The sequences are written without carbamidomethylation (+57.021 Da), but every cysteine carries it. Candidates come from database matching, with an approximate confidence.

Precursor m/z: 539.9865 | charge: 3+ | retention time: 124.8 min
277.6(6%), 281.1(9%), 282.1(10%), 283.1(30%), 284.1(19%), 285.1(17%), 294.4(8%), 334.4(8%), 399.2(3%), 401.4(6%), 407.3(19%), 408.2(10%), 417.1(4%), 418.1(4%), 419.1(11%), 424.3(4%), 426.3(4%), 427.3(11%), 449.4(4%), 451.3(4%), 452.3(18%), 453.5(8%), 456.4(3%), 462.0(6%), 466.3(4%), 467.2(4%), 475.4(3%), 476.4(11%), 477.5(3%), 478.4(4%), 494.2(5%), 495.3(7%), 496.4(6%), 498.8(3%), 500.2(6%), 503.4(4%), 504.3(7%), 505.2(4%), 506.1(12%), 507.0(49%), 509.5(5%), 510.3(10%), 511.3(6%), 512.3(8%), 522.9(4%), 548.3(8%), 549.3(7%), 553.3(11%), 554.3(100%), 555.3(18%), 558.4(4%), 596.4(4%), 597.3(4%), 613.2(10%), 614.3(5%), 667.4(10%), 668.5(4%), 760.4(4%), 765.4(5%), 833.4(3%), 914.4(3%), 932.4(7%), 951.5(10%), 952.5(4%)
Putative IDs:
- K(+4.03)VGYTPDWIFLLR(+6.02) (confidence 99%)
Chemical formula: C73[13C]6H114[2H]4N18O18; Calculated mass: 1616.9324 Da; Error: +3.3 ppm; Intensity explained: 39%; Backbone bonds with an ion: 6 of 12; Precursor neutral mass: 1616.938 Da; Residues the ladder does not order: K1-Y4, P6-D7, L11-R13
Peak annotations:
- y4, 554.3
- y3, 407.3
- b4, 452.3
- y4+i, 555.3
- b5, 553.3
- b8^2, 476.4
- y6^2, 427.3
- y5, 667.4
- b8, 951.5
- y5^2, 334.4
- b4+i, 453.5
- b7, 765.4
- b8+i, 952.5
- y5+i, 668.5

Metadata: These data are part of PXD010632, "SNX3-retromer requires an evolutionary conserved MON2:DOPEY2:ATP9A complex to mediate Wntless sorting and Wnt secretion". Sample origin: Homo sapiens. The digesting enzyme was trypsin. Tandem mass spectra were obtained on LTQ Orbitrap Velos by means of CID fragmentation. Low-resolution MS/MS; allow 0.5 m/z on fragment masses.